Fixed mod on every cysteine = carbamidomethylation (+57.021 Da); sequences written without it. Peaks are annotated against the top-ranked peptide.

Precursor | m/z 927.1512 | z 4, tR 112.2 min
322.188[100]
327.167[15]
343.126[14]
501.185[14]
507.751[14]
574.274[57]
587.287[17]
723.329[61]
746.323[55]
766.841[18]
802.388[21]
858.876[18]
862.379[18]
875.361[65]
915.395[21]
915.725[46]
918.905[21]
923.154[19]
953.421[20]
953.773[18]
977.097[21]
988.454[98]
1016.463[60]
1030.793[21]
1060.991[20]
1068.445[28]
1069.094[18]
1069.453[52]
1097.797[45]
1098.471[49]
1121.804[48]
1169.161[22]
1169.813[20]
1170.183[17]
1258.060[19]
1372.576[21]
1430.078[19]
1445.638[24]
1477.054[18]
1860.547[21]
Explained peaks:
322.188  y2 +FR
574.274  y4 +HD
746.323  y6 +GD
875.361  y7 +E
988.454  y8 +L
1445.638  y12
723.329  y12++
766.841  y13++ +S
1016.463  y18++
1372.576  y24++
915.395  y24+++
1068.445  y28+++
1169.161  y32+++
327.167  b4-H2O
587.287  internal PPASFS
915.725  y24+++ M+1
Proposed peptide: VTGSASDCALCACPHSPPASFSPTCVLEGDHDFR
Confidence: 90%
Runners-up: none
Modifications: only the fixed ones; Calculated mass: 3704.5752 Da; Share of listed intensity explained: 56%; Cleavages seen: 11 of 33; Protein match: Laminin subunit alpha-1 (LAMA1, P25391); Precursor neutral mass: 3704.576 Da

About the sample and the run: Species: Homo sapiens. Sample details: strain: OVCAR3; material: exosomes from cell culture; health: epithelial ovarian cancer; method: Q Exactive LC-MS/MS. The digestion used trypsin. Spectra were acquired by HCD fragmentation.